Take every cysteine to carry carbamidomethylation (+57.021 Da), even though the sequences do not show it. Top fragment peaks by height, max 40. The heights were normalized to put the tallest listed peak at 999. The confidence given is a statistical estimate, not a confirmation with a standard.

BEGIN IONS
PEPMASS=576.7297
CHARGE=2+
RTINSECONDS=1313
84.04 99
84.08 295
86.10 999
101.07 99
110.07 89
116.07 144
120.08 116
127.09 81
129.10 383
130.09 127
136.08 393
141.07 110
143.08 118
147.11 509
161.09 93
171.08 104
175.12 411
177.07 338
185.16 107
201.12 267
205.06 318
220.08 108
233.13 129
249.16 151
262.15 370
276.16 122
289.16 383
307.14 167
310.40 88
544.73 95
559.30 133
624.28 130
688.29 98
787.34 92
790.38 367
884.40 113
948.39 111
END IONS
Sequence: M(ox)GPYSM(ox)FCK (0.99)
Modifications: oxidation on M1 and oxidation on M6 | Chemical formula: C49H73N11O15S3 | Theoretical neutral mass: 1151.4450 Da | Precursor error: -0.1 ppm | Share of listed intensity explained: 42% | Order not shown by the fragments: M1-G2, P3-Y4, S5-F7
Peak identities:
immonium K-NH3: 84.08
immonium F: 120.08
y1-H2O: 129.10
y1-NH3: 130.09
immonium Y: 136.08
b2-CH4SO: 141.07
y1: 147.11
a2: 177.07
b2: 205.06
y2: 307.14
parent-CH4SO 2+: 544.73
y5-CH4SO: 624.28
y5: 688.29
y7-CH4SO: 884.40
y7: 948.39

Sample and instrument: Taxon: Homo sapiens. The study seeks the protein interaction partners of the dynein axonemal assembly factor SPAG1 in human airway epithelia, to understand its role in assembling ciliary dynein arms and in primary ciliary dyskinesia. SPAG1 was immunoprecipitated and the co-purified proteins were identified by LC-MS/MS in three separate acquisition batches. Protein digestion was performed with trypsin. The peptide ions were fragmented by HCD; the mass spectrometer was Q Exactive HF.